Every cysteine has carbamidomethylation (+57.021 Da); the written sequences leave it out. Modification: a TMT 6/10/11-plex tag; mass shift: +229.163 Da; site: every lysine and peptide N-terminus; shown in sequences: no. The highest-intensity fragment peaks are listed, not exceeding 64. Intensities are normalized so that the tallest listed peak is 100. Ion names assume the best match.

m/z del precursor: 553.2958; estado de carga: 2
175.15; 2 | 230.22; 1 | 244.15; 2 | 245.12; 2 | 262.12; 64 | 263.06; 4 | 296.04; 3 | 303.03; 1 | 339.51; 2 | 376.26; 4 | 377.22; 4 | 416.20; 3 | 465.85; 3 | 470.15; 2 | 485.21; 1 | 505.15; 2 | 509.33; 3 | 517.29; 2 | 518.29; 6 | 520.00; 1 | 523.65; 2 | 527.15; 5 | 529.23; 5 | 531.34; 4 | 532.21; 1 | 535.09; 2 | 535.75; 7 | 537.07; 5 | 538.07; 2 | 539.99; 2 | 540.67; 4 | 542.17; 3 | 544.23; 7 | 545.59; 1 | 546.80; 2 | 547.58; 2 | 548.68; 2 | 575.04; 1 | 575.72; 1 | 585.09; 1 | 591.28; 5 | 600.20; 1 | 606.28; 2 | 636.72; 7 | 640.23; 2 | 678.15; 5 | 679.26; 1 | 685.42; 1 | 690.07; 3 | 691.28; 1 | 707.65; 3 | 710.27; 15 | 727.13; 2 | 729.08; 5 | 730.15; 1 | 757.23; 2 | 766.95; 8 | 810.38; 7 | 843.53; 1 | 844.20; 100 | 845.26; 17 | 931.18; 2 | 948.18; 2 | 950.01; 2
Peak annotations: y2 +SR 262.12 | b1 +W 416.20 | b2 +I 529.23 | b5 +AED 844.20 | p-H2O(2+) 544.23 | b5 iso1 845.26
Ranked matches: {"WIAEDSR": "95%"}
Precursor mass error: +0.3 ppm; Share of listed intensity explained: 53%; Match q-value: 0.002; Protein match: EKC/KEOPS complex subunit Lage3 (Lage3, Q9CR70); Taxon: Mus musculus; Neutral mass: 1104.577 Da; Order not shown by the fragments: A3-D5, S6-R7

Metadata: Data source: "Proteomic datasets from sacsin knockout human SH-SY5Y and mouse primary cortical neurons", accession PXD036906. The sample originates from Mus musculus. The digest was prepared with trypsin. Fragmentation was carried out by CID. Low-resolution MS/MS; allow 0.5 m/z on fragment masses.